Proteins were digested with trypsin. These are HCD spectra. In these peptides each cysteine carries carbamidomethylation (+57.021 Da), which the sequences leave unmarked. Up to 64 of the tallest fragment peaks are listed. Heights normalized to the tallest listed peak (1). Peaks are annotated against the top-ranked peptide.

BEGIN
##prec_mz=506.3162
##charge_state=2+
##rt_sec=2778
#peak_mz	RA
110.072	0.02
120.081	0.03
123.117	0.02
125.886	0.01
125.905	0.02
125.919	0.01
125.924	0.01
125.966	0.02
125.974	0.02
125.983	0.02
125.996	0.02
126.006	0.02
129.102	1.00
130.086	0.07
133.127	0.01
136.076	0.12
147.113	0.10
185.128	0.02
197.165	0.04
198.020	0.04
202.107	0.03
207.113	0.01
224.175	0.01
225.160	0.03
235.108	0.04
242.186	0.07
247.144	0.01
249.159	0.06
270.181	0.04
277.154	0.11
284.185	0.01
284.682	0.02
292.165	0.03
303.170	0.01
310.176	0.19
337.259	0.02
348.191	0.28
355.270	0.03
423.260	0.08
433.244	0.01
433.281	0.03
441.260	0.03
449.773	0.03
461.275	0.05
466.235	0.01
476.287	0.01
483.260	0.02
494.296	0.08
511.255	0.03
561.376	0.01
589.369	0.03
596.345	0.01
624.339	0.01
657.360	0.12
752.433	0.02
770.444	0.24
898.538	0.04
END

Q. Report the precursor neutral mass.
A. 1010.618 Da, the result of (m/z minus 1.00728) times 2.

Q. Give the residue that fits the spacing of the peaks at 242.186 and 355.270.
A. The two peaks differ by 113.084; this matches leucine or isoleucine (L/I), residue mass 113.084.

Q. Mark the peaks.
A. 147.11 = y1 +K; 310.18 = y2 +Y; 423.26 = y3 +L; 494.30 = y4 +A; 657.36 = y5 +Y; 770.44 = y6 +L; 898.54 = y7 +K; 449.77 = y7(2+); 242.19 = b2 +LK; 355.27 = b3 +L; 589.37 = b5 +YA; 129.10 = y1-H2O; 130.09 = y1-NH3; 292.17 = y2-H2O; 476.29 = y4-H2O; 441.26 = y7-NH3(2+); 224.18 = b2-H2O; 225.16 = b2-NH3; 337.26 = b3-H2O; 561.38 = a5; 348.19 = LYA internal; 461.28 = LYAL internal; 511.26 = YALY internal; 136.08 = imm(Y)

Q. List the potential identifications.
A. {"LKLYALYK": "99%"}

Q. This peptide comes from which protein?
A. Enoyl-CoA delta isomerase 2 (ECI2, O75521), residues 63 to 70.